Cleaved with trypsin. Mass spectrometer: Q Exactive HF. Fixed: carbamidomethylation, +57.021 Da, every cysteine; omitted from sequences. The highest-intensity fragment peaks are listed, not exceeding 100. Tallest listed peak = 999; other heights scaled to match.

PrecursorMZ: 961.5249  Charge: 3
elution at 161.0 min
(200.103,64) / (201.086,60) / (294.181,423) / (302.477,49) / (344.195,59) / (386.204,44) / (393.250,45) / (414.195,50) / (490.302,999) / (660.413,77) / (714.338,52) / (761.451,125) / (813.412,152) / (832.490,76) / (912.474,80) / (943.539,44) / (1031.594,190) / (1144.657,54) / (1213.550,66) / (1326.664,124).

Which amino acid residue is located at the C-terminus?
Lysine (K)

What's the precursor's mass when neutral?
The neutral mass is 2881.553 Da, from (m/z − 1.00728) × 3.

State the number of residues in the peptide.
29 residues.

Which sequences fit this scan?
AGDVATQAVVDEGLIAEVLAQATGIPVFK
Confidence: 99%

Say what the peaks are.
200.103: internal QA
201.086: internal AE
294.181: y2
344.195: internal PVF
386.204: a5
393.250: y3
414.195: b5
490.302: y4
660.413: y6
714.338: b8
761.451: y7
813.412: b9
832.490: y8
912.474: b10
943.539: y9-NH3
1031.594: y10
1144.657: y11
1213.550: b13
1326.664: b14

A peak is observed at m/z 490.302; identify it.
The ion at m/z 490.302 is y4, corresponding to the last 4 residues (PVFK), charge 1+.